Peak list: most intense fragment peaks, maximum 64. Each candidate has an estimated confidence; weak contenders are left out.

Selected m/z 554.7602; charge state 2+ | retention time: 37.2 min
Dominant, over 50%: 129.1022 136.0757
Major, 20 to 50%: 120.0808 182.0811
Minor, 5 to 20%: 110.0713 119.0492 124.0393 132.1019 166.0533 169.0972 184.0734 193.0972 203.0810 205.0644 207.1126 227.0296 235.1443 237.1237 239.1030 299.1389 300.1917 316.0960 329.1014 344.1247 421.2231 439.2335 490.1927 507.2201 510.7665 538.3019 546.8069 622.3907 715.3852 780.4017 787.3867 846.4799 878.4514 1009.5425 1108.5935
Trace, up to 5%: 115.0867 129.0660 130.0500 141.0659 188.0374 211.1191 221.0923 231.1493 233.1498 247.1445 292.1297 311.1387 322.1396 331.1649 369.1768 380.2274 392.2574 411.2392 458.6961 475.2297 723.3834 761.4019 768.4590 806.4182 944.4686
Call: KYFVQGM(ox)GY, probability 99%
PTMs: oxidation on M7; Molecular formula: C52H73N11O14S; Theoretical neutral mass: 1107.5059 Da; Error: -0.1 ppm; Matched intensity: 34%; Bond coverage: 5 of 8; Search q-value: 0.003; Organism: Homo sapiens; Residues the ladder does not order: K1-F3, Q5-G6
What each peak is: [(182.0811, "y1+"), (239.1030, "y2+"), (439.2335, "b3+"), (538.3019, "b4+"), (723.3834, "b6+"), (221.0923, "y2-H2O+"), (322.1396, "y3-CH4SO+"), (507.2201, "y5-CH4SO+"), (421.2231, "b3-H2O+"), (806.4182, "b7-CH4SO+"), (411.2392, "a3+"), (120.0808, "immonium F"), (136.0757, "immonium Y")]

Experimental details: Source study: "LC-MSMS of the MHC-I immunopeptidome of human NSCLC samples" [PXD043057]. The sample derives from Homo sapiens. Sample conditions: material: lung tumor tissue; clinical group: non-small cell lung carcinoma; extract: MHC class I immunoprecipitation (W6/32), eluted peptides. Prep note: protease digestion skipped. Instrument: orbitrap.